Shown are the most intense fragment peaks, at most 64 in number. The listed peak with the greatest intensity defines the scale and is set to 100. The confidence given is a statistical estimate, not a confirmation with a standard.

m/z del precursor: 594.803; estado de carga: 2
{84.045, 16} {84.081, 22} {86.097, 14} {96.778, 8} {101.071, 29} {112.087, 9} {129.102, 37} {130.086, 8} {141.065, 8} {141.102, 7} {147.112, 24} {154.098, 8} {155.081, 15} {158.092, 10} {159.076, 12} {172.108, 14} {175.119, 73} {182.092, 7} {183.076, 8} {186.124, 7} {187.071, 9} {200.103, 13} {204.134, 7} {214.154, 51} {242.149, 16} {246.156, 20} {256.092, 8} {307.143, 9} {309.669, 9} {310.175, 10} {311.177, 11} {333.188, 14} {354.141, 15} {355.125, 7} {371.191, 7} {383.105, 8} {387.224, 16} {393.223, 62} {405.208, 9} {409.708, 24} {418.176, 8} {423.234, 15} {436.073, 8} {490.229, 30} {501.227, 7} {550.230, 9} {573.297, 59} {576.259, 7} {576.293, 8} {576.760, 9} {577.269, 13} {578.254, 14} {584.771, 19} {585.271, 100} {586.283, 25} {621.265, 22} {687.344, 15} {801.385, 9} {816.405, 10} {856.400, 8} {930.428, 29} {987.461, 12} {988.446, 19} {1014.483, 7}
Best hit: [+57.0215]-AIEAERESAR, 65%
Precursor neutral mass: 1187.591 Da
Explained peaks:
{84.045, 16}(immonium E-H2O) {84.081, 22}(unassigned) {86.097, 14}(immonium L/I) {96.778, 8}(unassigned) {101.071, 29}(a1) {112.087, 9}(immonium R-NH3) {129.102, 37}(unassigned) {130.086, 8}(unassigned) {141.065, 8}(unassigned) {141.102, 7}(unassigned) {147.112, 24}(unassigned) {154.098, 8}(unassigned) {155.081, 15}(unassigned) {158.092, 10}(y1-NH3) {159.076, 12}(unassigned) {172.108, 14}(unassigned) {175.119, 73}(y1) {182.092, 7}(unassigned) {183.076, 8}(unassigned) {186.124, 7}(unassigned) {187.071, 9}(unassigned) {200.103, 13}(unassigned) {204.134, 7}(unassigned) {214.154, 51}(a2) {242.149, 16}(b2) {246.156, 20}(y2) {256.092, 8}(unassigned) {307.143, 9}(unassigned) {309.669, 9}(y5++) {310.175, 10}(unassigned) {311.177, 11}(unassigned) {333.188, 14}(y3) {354.141, 15}(unassigned) {355.125, 7}(unassigned) {371.191, 7}(b3) {383.105, 8}(unassigned) {387.224, 16}(unassigned) {393.223, 62}(unassigned) {405.208, 9}(unassigned) {409.708, 24}(y7++) {418.176, 8}(unassigned) {423.234, 15}(unassigned) {436.073, 8}(unassigned) {490.229, 30}(unassigned) {501.227, 7}(unassigned) {550.230, 9}(unassigned) {573.297, 59}(unassigned) {576.259, 7}(unassigned) {576.293, 8}(unassigned) {576.760, 9}(unassigned) {577.269, 13}(unassigned) {578.254, 14}(unassigned) {584.771, 19}(unassigned) {585.271, 100}(unassigned) {586.283, 25}(parent-NH3++) {621.265, 22}(unassigned) {687.344, 15}(unassigned) {801.385, 9}(y7-NH3) {816.405, 10}(unassigned) {856.400, 8}(unassigned) {930.428, 29}(y8-NH3) {987.461, 12}(unassigned) {988.446, 19}(unassigned) {1014.483, 7}(b9)

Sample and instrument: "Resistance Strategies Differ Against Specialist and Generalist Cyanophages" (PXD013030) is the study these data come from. Experimental condition: organism: Synechococcus; treatment: cyanophage infection. Protein digestion was performed with trypsin. Instrument and fragmentation method: Q Exactive, HCD.